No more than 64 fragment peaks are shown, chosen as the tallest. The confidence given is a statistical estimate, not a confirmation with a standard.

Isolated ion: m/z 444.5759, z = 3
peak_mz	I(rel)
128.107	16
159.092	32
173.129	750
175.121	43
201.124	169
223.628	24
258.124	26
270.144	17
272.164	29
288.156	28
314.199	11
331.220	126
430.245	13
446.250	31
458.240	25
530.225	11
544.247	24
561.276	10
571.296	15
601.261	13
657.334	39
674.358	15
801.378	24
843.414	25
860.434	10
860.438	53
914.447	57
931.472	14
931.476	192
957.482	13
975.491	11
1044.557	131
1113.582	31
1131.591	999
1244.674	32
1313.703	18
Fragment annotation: 159.09 (immonium W); 173.13 (a2); 175.12 (y1); 201.12 (b2); 223.63 (y3 2+); 258.12 (int(AW)); 270.14 (b3-H2O); 288.16 (b3); 331.22 (y2); 446.25 (y3); 458.24 (int(SIAW)); 530.23 (int(WIDD)); 544.25 (y4-NH3); 561.28 (y4); 657.33 (y5-NH3); 674.36 (y5); 843.41 (y6-NH3); 860.44 (y6); 914.45 (y7-NH3); 931.48 (y7); 1044.56 (y8); 1113.58 (y9-H2O); 1131.59 (y9); 1244.67 (y10)
Possible identities:
- SLSIAWIDDRR - high, 99%
Elemental formula: C58H94N18O18; Monoisotopic mass: 1330.6993 Da; Explained intensity: 94%; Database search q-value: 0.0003; Taxon: Cucumis melo

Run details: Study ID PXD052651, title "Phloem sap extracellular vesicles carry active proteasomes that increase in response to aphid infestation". The biological material was derived from Cucumis melo var. momordica. The study characterises the proteome of extracellular vesicles isolated from melon phloem sap and asks how it changes in response to aphid infestation. Vesicle samples from aphid-infested and non-infested plants were analysed; each run holds two pooled samples, with two runs per condition. Conditions of this sample: material: phloem sap extracellular vesicles. Enzymatic digestion was performed using trypsin. Data acquired on TripleTOF 5600.